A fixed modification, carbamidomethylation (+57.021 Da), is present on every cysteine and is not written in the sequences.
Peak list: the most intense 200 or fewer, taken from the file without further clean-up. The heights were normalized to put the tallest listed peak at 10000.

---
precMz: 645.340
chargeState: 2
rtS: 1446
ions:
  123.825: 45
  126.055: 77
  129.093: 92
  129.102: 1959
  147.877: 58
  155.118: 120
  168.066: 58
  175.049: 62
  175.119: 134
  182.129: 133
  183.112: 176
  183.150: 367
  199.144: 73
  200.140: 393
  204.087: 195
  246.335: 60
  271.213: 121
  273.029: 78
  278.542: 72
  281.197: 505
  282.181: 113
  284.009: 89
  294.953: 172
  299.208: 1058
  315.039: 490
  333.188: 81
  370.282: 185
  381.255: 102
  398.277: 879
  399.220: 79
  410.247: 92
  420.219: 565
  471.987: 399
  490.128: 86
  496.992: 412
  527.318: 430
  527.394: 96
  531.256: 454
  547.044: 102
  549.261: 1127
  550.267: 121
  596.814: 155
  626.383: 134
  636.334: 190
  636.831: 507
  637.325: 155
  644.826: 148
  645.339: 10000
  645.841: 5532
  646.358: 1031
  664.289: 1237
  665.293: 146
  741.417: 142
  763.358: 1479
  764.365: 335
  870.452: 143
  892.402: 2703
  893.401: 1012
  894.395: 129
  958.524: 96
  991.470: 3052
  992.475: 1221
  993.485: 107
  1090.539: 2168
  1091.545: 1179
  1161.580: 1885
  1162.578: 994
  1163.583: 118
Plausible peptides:
#1 KAVVEVDESGTR	99%
Molecular formula: C53H92N16O21
Theoretical neutral mass: 1288.6623 Da
Backbone bonds with an ion: 10 of 11
Taxon: Homo sapiens
Observed mass: 1288.665 Da
Peak identities: 175.119 y1 | 182.129 b2-H2O | 183.112 b2-NH3 | 199.144 internal VV | 200.140 b2 | 271.213 a3 | 281.197 b3-H2O | 282.181 b3-NH3 | 299.208 b3 | 333.188 y3 | 370.282 a4 | 398.277 b4 | 420.219 y4 | 527.318 b5 | 531.256 y5-H2O | 549.261 y5 | 550.267 y5 isotope | 626.383 b6 | 636.334 parent-H2O^2+ | 636.831 parent-NH3^2+ | 645.339 parent^2+ | 645.841 parent^2+ isotope | 664.289 y6 | 665.293 y6 isotope | 741.417 b7 | 763.358 y7 | 764.365 y7 isotope | 870.452 b8 | 892.402 y8 | 893.401 y8 isotope | 991.470 y9 | 992.475 y9 isotope | 993.485 y9 2nd isotope | 1090.539 y10 | 1091.545 y10 isotope | 1161.580 y11 | 1162.578 y11 isotope | 1163.583 y11 2nd isotope

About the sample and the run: The sample under study is from Homo sapiens. Fragmentation type: HCD.